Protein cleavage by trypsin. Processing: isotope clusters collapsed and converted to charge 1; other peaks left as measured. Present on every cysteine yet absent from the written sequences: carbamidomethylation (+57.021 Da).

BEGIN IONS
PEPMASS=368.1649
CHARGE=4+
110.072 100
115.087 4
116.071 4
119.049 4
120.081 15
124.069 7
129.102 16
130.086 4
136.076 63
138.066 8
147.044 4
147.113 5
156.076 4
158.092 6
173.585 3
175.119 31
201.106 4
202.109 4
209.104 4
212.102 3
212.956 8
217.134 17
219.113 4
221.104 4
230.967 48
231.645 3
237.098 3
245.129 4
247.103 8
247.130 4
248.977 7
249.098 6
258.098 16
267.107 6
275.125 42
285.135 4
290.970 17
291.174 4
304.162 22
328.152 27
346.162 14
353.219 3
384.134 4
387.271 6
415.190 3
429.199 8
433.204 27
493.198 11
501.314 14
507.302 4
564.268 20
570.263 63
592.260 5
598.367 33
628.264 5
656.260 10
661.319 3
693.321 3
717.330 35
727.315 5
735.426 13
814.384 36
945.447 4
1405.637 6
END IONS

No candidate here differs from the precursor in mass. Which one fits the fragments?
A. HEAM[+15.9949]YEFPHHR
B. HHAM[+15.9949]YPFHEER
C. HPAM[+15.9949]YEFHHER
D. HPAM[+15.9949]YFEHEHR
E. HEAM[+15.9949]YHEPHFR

Pick B, HHAM[+15.9949]YPFHEER. Matching b and y ions: 2 for A, 13 for B, 2 for C, 1 for D and 2 for E.

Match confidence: 99%
Explained peaks: 110.072: immonium H, 136.076: immonium Y, 570.263: y4, 275.125: b2, 814.384: y6, 717.330: y5, 175.119: y1, 433.204: y3, 328.152: b3-H2O, 304.162: y2, 217.134: internal PF-CO, 120.081: immonium F, 346.162: b3, 493.198: b4, 656.260: b5, 138.066: b2^2, 429.199: b4-CH4SO, 247.103: b4^2, 249.098: internal HE-H2O, 267.107: internal HE, 158.092: y1-NH3, 592.260: b5-CH4SO, 628.264: a5, 285.135: internal FH, 247.130: a2, 245.129: internal PF, 209.104: internal HA, 415.190: y3-H2O, 173.585: b3^2